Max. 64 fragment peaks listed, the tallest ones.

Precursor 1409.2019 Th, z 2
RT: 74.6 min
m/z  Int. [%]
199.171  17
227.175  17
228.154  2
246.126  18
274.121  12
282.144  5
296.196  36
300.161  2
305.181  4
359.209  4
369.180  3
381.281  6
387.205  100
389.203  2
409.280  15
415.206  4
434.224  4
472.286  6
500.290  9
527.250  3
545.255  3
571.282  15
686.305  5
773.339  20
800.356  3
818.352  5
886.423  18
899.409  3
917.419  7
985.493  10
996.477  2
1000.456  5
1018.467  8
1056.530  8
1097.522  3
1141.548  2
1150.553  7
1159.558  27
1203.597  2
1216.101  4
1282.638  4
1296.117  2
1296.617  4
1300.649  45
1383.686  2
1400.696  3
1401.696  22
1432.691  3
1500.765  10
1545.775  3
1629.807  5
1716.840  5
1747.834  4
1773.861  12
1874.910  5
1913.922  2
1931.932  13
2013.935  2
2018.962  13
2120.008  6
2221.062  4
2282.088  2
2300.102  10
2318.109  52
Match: LIC(cam)IPTTSGTGSEVTPFAVISDHETGK
Est. probability: 99%
Molecular formula: C122H197N31O43S
Monoisotopic mass: 2816.3902 Da
Bond coverage: 23 of 26
Measured neutral mass: 2816.389 Da
Residues whose order the peaks leave open: T25-K27
Fragment ions:
y3 305.181
y4 434.224
y5 571.282
y6 686.305
y7 773.339
y8 886.423
y9 985.493
y10 1056.530
y11 1203.597
y12 1300.649
y13 1401.696
y14 1500.765
y15 1629.807
y16 1716.840
y17 1773.861
y18 1874.910
y19 1931.932
y20 2018.962
y21 2120.008
y22 2221.062
y23 2318.109
y23++ 1159.558
y24++ 1216.101
y25++ 1296.117
b2 227.175
b3 387.205
b4 500.290
y12-H2O 1282.638
y13-H2O 1383.686
y19-H2O 1913.922
y23-H2O 2300.102
y23-H2O++ 1150.553
a3 359.209
p-NH3++ 1400.696
int IC(cam)-CO 246.126
int IC(cam) 274.121
int PTTSGT 545.255
y25++ M+1 1296.617

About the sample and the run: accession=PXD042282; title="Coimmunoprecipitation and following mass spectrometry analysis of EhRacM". The sample was obtained from Entamoeba histolytica HM-1:IMSS. The sample: strain: HM-1:IMSS; material: trophozoites; genotype: empty vector (pEhEx-HA mock); treatment: DSP crosslinking; medium: BIS medium; extract: anti-HA co-immunoprecipitation eluate. The digest was prepared with trypsin. Instrument = Orbitrap Fusion Lumos.